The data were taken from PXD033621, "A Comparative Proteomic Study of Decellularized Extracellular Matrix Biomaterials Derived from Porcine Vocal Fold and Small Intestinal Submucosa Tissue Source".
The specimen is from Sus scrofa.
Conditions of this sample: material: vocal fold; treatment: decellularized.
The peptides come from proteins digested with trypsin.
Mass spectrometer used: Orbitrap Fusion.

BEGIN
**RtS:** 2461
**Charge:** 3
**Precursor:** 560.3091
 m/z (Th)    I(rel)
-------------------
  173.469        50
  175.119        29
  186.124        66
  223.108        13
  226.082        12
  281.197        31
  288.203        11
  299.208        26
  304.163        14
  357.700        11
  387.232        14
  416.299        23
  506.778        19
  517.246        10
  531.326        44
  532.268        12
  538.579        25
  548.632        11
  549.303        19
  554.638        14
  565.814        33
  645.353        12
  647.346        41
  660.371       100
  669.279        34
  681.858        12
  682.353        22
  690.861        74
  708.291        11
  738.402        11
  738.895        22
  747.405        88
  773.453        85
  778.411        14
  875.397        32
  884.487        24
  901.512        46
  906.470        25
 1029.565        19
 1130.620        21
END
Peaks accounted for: y1 +R 175.12, y3 +LK 416.30, y4 +D 531.33, y5 +E 660.37, y6 +L 773.45, y6^2 387.23, y7 +Q 901.51, y8 +Q 1029.57, y9 +T 1130.62, y9^2 565.81, y10^2 +Y 647.35, y11^2 +S 690.86, y12^2 +L 747.41, b2 +GK 186.12, b3 +L 299.21, b5 +SY 549.30, b7 +TQ 778.41, b8 +Q 906.47, y7-NH3 884.49, y8-NH3^2 506.78, y11-H2O^2 681.86, y11-NH3^2 682.35, y12-H2O^2 738.40, y12-NH3^2 738.90, b3-H2O 281.20, parent-NH3^3 554.64
Candidate peptides:
1) GKLSYTQQLEDLKR [firm, 99%]
PTMs: none
Formula: C73H123N21O24
Calculated mass: 1677.9050 Da
Error: +0.3 ppm
Explained intensity: 78%
Bond coverage: 11 of 13
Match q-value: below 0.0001
Precursor neutral mass: 1677.905 Da
Order not shown by the fragments: G1-K2, L12-K13